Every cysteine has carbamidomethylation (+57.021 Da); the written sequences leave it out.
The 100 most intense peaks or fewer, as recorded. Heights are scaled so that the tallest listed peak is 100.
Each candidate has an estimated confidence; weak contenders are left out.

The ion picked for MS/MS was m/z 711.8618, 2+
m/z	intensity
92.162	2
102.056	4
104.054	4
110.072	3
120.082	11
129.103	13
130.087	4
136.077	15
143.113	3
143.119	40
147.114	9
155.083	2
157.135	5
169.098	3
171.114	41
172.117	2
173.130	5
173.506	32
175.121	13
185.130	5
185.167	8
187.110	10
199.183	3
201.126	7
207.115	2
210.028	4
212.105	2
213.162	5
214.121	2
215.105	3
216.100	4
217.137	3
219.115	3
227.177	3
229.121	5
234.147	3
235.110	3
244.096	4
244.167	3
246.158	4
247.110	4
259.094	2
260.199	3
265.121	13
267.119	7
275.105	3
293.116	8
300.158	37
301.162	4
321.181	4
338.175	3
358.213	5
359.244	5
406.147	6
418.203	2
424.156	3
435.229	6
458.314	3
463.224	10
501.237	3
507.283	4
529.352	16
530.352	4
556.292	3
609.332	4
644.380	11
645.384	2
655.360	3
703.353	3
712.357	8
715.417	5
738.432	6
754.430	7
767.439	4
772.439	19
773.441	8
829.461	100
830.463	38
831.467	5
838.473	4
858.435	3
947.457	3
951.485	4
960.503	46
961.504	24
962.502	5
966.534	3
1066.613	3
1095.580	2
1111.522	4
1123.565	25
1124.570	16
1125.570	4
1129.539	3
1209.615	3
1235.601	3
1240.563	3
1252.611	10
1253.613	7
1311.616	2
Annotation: 175.121 = y1 +R; 246.158 = y2 +A; 359.244 = y3 +L; 458.314 = y4 +V; 529.352 = y5 +A; 644.380 = y6 +D; 715.417 = y7 +A; 358.213 = y7^2; 772.439 = y8 +G; 829.461 = y9 +G; 960.503 = y10 +M; 1123.565 = y11 +Y; 1252.611 = y12 +E; 171.114 = b2 +AV; 300.158 = b3 +E; 463.224 = b4 +Y; 754.430 = y8-H2O; 143.119 = a2; 435.229 = a4; 703.353 = prec-NH3^2; 157.135 = internal-LA-CO; 185.130 = internal-LA; 185.167 = internal-VL-CO; 201.126 = internal-VE-CO; 213.162 = internal-VL; 229.121 = internal-VE; 244.096 = internal-GAD; 265.121 = internal-EY-CO; 275.105 = internal-EY-H2O; 293.116 = internal-EY; 406.147 = internal-EYM-H2O; 424.156 = internal-EYM; 102.056 = E immonium; 104.054 = M immonium; 136.077 = Y immonium; 172.117 = b2 isotope; 301.162 = b3 isotope; 530.352 = y5 isotope; 645.384 = y6 isotope; 773.441 = y8 isotope; 830.463 = y9 isotope; 831.467 = y9 2nd isotope; 961.504 = y10 isotope; 962.502 = y10 2nd isotope; 1124.570 = y11 isotope; 1125.570 = y11 2nd isotope; 1253.613 = y12 isotope
Peptide candidates:
1. AVEYMGGADAVLAR (0.99)
PTMs: none
Calculated monoisotopic mass: 1421.6973 Da
Explained intensity: 72%
Backbone bonds with an ion: 12 of 13
Source protein: Alkyl/aryl-sulfatase BDS1 (BDS1, Q08347)
Measured neutral mass: 1421.709 Da
Order not fixed by the main ion series: A1-V2

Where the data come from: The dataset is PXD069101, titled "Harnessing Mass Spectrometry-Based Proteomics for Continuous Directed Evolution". The origin of the sample is Saccharomyces cerevisiae. Conditions of this sample: method: nano C18 LC, Orbitrap Fusion DDA, label-free. Enzyme: trypsin. For these spectra the fragmentation method was HCD.